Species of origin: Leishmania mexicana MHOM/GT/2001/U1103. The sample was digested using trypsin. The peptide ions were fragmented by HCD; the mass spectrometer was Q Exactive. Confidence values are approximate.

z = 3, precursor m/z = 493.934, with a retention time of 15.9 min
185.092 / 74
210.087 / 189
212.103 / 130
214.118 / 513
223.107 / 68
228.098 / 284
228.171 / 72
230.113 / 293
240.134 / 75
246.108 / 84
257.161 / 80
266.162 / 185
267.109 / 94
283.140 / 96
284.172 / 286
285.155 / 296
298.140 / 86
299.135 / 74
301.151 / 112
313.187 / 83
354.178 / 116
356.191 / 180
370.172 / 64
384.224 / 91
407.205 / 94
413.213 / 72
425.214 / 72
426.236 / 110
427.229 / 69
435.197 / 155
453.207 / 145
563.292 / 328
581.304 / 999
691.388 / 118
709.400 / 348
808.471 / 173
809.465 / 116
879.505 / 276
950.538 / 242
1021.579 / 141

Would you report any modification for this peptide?
None to report.

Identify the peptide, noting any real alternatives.
ASSAAAAAAVKPAEHK
Chance of being right: 99%

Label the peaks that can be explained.
212.103 internal SAA-H2O, 214.118 internal AAA, 228.098 b3-H2O, 228.171 internal VK, 230.113 internal SAA, 246.108 b3, 266.162 y2-H2O, 267.109 internal EH, 284.172 y2, 285.155 internal AAAA, 298.140 internal PAE, 299.135 b4-H2O, 301.151 internal SAAA, 313.187 internal AAAV, 370.172 b5-H2O, 413.213 y3, 426.236 internal KPAE, 435.197 internal PAEH, 563.292 y5-H2O, 581.304 y5, 691.388 y6-H2O, 709.400 y6, 808.471 y7, 879.505 y8, 950.538 y9, 1021.579 y10

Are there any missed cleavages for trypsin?
Count: 0.

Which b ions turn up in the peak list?
b3.